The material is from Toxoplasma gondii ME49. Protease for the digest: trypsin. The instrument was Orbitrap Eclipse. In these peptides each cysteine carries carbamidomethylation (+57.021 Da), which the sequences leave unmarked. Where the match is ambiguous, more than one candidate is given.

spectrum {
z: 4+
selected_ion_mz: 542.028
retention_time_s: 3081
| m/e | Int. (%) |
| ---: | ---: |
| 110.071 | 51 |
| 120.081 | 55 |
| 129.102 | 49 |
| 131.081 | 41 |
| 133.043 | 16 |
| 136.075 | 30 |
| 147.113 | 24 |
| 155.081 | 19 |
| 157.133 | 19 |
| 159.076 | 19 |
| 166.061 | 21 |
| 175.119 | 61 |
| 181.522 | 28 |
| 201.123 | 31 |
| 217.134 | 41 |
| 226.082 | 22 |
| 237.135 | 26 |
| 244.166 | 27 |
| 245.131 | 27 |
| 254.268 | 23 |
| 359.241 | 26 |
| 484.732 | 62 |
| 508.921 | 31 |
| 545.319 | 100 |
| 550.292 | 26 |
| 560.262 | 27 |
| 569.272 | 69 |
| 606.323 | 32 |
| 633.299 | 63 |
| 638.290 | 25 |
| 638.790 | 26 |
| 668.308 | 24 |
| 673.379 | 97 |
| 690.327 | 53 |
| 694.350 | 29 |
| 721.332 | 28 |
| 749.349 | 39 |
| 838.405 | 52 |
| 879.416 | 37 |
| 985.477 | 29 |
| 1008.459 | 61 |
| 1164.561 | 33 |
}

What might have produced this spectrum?
KFHHIEETDQNLQWLAR
Certainty: confident

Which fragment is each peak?
175.119	y1 +R
359.241	y3 +LA
545.319	y4 +W
673.379	y5 +Q
550.292	b4
569.272	b9++
633.299	b10++ +Q
690.327	b11++ +N
560.262	b9-H2O++
110.071	imm H
120.081	imm F

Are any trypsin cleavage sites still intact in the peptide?
Cleavage was missed after K1, for a total of 1.

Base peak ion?
The peak at m/z 545.319 is y4: the last 4 residues (WLAR), charge 1+.